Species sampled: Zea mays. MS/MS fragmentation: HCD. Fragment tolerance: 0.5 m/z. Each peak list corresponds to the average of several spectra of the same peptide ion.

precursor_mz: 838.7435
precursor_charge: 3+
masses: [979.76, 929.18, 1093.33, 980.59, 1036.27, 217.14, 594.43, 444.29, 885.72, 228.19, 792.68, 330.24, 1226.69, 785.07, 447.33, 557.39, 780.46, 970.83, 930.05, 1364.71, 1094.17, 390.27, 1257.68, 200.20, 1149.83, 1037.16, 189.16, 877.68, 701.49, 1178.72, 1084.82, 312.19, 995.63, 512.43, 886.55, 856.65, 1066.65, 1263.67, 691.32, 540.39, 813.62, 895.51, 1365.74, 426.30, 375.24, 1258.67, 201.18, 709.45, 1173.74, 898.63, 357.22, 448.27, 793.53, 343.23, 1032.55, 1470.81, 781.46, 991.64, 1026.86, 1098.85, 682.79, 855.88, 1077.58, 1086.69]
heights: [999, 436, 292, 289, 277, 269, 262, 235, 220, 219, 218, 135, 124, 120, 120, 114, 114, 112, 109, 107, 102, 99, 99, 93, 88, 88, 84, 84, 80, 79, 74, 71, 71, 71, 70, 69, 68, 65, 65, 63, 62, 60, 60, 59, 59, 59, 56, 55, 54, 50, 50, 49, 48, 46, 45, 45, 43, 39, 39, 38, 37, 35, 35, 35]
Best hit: TDLNITSWLGRPQHDADFGWGK (near certain)
Formula: C113H164N32O34 | Share of listed intensity explained: 61%
Fragment annotation: {"189.16": "a2", "217.14": "b2", "312.19": "b3-H2O", "330.24": "b3", "390.27": "y3", "426.30": "b4-H2O", "444.29": "b4", "447.33": "y4", "540.39": "b5-NH3", "557.39": "b5", "594.43": "y5", "709.45": "y6", "780.46": "y7", "781.46": "y7 isotope", "792.68": "y14++", "885.72": "y15++", "895.51": "y8", "929.18": "y16++", "979.76": "y17++", "1032.55": "y9", "1036.27": "y18++", "1093.33": "y19++", "1149.83": "y20++", "1257.68": "y11", "1258.67": "y11 isotope", "1470.81": "y13"}